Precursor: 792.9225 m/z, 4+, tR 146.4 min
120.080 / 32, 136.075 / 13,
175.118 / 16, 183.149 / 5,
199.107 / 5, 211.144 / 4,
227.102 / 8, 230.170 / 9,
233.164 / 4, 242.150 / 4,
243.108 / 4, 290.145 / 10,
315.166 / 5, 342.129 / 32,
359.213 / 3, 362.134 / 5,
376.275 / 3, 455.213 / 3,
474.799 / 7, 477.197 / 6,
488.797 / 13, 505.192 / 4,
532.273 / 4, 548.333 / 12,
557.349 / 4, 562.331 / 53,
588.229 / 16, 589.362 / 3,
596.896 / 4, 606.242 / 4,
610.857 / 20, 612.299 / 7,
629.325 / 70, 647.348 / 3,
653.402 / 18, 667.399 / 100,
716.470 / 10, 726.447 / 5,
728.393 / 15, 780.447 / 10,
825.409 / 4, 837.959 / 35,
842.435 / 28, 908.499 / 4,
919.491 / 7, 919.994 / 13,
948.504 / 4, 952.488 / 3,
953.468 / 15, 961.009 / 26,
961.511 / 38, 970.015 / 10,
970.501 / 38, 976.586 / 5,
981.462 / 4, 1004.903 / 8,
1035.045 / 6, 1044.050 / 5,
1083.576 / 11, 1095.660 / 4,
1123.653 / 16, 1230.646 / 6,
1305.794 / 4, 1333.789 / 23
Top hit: (+229.16)-EK(+229.16)PYFPIPEDYTFIQNVPLEDR (99%)
Modifications: a TMT 6/10/11-plex tag on the N-terminus and a TMT 6/10/11-plex tag on K2
Molecular formula: C143[13C]8H224N30[15N]2O42
Precursor mass error: +0.8 ppm
Matched intensity: 87%
Cleavages seen: 18 of 21
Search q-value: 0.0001
Protein: Uncharacterized protein (HNRNPU, A0ABI7WM29)
Protein positions: 463-484
Ions assigned:
- 120.080: imm. F
- 136.075: imm. Y
- 175.118: y1
- 183.149: PI-CO internal
- 199.107: PE-CO internal
- 211.144: PI internal
- 227.102: PE internal
- 230.170: intact tag
- 242.150: IQ internal
- 243.108: QN internal
- 290.145: y2
- 315.166: y5++
- 342.129: PED internal
- 359.213: b1
- 455.213: IPED internal
- 488.797: b4++
- 505.192: PEDY internal
- 532.273: y4
- 562.331: b5++
- 606.242: PEDYT internal
- 610.857: b6++
- 612.299: y5-NH3
- 629.325: y5
- 667.399: b7++
- 716.470: b2
- 728.393: y6
- 780.447: b9++
- 825.409: y7-NH3
- 837.959: b10++
- 842.435: y7
- 919.491: b11++
- 919.994: b11++ isotope
- 952.488: y8-H2O
- 953.468: y8-NH3
- 961.009: b12-H2O++
- 961.511: b12-NH3++
- 970.015: b12++
- 970.501: y8
- 976.586: b4
- 1035.045: b13-NH3++
- 1083.576: y9
- 1095.660: a5
- 1123.653: b5
- 1230.646: y10
- 1305.794: a7
- 1333.789: b7

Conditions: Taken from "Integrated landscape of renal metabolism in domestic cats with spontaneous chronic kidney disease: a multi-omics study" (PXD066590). Source species: Felis catus. Cleaved with trypsin. Spectra were acquired on Orbitrap Fusion Lumos.